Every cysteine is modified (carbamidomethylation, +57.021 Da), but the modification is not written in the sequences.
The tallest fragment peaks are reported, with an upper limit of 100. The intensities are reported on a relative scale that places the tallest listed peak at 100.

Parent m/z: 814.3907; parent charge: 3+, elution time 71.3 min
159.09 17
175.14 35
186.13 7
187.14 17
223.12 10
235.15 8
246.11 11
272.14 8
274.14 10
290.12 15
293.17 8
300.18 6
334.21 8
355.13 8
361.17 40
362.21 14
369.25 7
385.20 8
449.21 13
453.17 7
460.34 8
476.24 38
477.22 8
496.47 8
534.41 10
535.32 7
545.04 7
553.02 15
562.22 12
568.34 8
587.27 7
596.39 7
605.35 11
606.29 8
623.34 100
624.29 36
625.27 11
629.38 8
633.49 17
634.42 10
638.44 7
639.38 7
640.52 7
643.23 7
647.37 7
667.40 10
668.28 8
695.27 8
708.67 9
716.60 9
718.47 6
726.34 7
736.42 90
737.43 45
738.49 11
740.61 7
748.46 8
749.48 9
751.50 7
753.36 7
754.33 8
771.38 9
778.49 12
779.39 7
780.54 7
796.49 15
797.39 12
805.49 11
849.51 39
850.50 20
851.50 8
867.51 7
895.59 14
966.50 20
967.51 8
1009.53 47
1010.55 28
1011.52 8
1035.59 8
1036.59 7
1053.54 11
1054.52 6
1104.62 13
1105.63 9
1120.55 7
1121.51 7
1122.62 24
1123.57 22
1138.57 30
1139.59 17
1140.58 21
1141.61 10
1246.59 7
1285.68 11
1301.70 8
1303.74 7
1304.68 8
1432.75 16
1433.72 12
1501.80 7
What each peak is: 175.14: y1 +R; 290.12: y2 +D; 361.17: y3 +A; 476.24: y4 +D; 623.34: y5 +F; 736.42: y6 +L; 849.51: y7 +L; 1009.53: y8 +C; 1138.57: y9 +E; 1301.70: y10 +Y; 187.14: b2 +SV; 300.18: b3 +L; 534.41: b5 +PH; 633.49: b6 +V; 748.46: b7 +D; 895.59: b8 +F; 966.50: b9 +A; 1053.54: b10 +S; 1140.58: b11 +S; 1303.74: b12 +Y; 1432.75: b13 +E; 605.35: y5-H2O; 718.47: y6-H2O; 1120.55: y9-H2O; 1035.59: b10-H2O; 1122.62: b11-H2O; 1285.68: b12-H2O; 159.09: a2; 867.51: a8; 362.21: y3 isotope; 477.22: y4 isotope; 624.29: y5 isotope; 737.43: y6 isotope; 850.50: y7 isotope; 967.51: b9 isotope; 1010.55: y8 isotope; 1054.52: b10 isotope; 1123.57: b11-H2O isotope; 1139.59: y9 isotope; 1141.61: b11 isotope; 1433.72: b13 isotope
Candidates:
* SVLPHVDFASSYECLLFDADR	99%
Modifications: only the fixed ones | Theoretical neutral mass: 2440.1369 Da | Precursor error: +5.5 ppm | Bonds covered: 18 of 20

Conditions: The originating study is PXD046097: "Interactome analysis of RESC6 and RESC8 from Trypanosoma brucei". Sampled organism(s): Trypanosoma brucei. Recorded for this sample: strain: procyclic form 29-13; material: mitochondrial extract; extract: streptavidin pulldown of biotinylated proteins; genotype: RESC6-TurboID, RESC14 RNAi. The digestion used trypsin. Setup: Orbitrap Fusion Lumos, HCD. Fragment m/z values are accurate only to about 0.5.